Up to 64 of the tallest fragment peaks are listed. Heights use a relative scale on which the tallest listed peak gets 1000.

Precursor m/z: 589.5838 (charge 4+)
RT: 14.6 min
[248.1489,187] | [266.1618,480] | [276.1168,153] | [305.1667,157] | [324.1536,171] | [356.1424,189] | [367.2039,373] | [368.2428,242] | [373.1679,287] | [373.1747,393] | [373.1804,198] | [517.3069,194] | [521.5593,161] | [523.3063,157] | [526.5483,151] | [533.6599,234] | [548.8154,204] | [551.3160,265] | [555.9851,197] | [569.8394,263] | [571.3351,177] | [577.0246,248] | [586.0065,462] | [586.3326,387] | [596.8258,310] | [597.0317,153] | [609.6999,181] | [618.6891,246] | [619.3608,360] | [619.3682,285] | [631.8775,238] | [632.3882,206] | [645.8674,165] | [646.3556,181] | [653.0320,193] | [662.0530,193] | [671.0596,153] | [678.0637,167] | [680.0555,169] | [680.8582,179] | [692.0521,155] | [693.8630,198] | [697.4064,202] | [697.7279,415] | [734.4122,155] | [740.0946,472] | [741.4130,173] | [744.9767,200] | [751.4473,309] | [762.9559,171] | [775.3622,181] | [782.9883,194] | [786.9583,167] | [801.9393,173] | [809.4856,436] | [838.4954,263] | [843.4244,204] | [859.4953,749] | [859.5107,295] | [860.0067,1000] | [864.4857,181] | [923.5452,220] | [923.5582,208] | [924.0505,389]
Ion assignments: {"266.1618": "b2", "740.0946": "y19^3", "586.0065": "b15^3", "373.1747": "y3", "367.2039": "b3", "555.9851": "y14^3", "356.1424": "y3-NH3", "248.1489": "b2-H2O", "276.1168": "y2"}
Proposed sequence: HKTPEPVPRRTEITIVKPQE
Match confidence: 90%
PTMs: none; Chemical formula: C104H175N31O31; Theoretical neutral mass: 2354.3070 Da; Mass error: -0.4 ppm; Cleavages seen: 7 of 19; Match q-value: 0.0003; Species: Mus musculus; Neutral mass: 2354.306 Da; Order not fixed by the main ion series: P4-P6, V7-I15, V16-K17, Q19-E20

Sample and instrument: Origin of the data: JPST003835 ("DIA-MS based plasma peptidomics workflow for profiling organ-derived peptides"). The biological source of the sample is Mus musculus. Conditions of this sample: material: kidney; extract: endogenous peptide extract. The experiment did not involve protease digestion of the sample. Acquisition instrument: timsTOF HT.